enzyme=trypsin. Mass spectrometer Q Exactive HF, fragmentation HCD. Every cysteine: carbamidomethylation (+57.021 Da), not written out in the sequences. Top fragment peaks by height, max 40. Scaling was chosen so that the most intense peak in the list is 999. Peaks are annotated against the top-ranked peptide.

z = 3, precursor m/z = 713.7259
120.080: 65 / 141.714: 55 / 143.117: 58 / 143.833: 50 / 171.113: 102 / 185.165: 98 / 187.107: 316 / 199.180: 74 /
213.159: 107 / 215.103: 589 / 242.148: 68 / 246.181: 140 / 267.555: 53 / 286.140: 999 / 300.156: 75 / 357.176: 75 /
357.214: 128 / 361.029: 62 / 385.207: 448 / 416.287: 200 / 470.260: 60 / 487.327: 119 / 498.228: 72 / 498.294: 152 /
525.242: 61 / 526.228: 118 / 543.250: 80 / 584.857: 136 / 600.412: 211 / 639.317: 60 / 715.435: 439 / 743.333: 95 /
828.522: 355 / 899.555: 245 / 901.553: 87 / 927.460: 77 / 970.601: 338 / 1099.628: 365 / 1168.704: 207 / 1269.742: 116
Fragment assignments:
y2: 246.181
y4: 416.287
y5: 487.327
y6: 600.412
y7: 715.435
y8: 828.522
y9: 899.555
y10: 970.601
y11: 1099.628
y13: 1269.742
b2: 215.103
b3: 286.140
b4: 385.207
b5: 498.294
b11: 927.460
a2: 187.107
a4: 357.214
int VA-CO: 143.117
int VA: 171.113
int VI-CO: 185.165
int VI: 213.159
int LAG: 242.148
int GIE: 300.156
int DLAG: 357.176
Top hit: DVAVIGGGNSGIEAAIDLAGIVK
Confidence: 0.99
Could also be: nothing close
Formula: C93H159N25O32; Calculated monoisotopic mass: 2138.1583 Da; Error: -1.1 ppm; Intensity explained: 81%; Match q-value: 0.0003; Measured neutral mass: 2138.156 Da; Order not shown by the fragments: D1-V2, G6-S10, G20-I21, V22-K23